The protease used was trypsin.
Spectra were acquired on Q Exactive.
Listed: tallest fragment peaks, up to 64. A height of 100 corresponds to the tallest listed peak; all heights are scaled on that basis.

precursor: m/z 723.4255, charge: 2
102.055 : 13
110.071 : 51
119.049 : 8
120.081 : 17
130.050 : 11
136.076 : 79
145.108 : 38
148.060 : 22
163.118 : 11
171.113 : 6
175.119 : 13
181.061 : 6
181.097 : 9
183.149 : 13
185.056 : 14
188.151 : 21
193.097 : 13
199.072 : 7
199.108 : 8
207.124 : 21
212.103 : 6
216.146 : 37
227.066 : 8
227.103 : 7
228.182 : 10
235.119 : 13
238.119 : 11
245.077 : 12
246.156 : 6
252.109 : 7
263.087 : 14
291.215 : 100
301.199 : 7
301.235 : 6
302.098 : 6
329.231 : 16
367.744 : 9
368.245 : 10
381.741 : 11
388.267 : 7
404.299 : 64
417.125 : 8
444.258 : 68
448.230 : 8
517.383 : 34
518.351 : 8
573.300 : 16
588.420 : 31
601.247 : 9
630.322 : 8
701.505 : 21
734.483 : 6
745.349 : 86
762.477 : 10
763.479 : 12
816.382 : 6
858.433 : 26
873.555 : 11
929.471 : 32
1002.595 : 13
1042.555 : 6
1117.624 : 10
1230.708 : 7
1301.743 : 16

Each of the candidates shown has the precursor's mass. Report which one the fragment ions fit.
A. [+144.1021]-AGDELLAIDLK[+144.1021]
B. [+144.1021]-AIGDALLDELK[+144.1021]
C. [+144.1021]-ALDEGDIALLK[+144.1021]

C fits best. How many b and y ions does each candidate match? 6 for A, 7 for B and 18 for C.

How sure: 99%
Ions assigned:
* 291.215 = y1
* 745.349 = b6
* 444.258 = b3
* 404.299 = y2
* 145.108 = cleaved tag
* 216.146 = b1
* 517.383 = y3
* 929.471 = b8
* 588.420 = y4
* 858.433 = b7
* 188.151 = a1
* 701.505 = y5
* 573.300 = b4
* 329.231 = b2
* 102.055 = immonium E
* 1002.595 = y8
* 245.077 = DE internal
* 873.555 = y7
* 1117.624 = y9
* 417.125 = DEGD internal
* 630.322 = b5
* 227.066 = DE-H2O internal
* 1230.708 = y10
* 1042.555 = b9
* 301.235 = a2
* 302.098 = DEG internal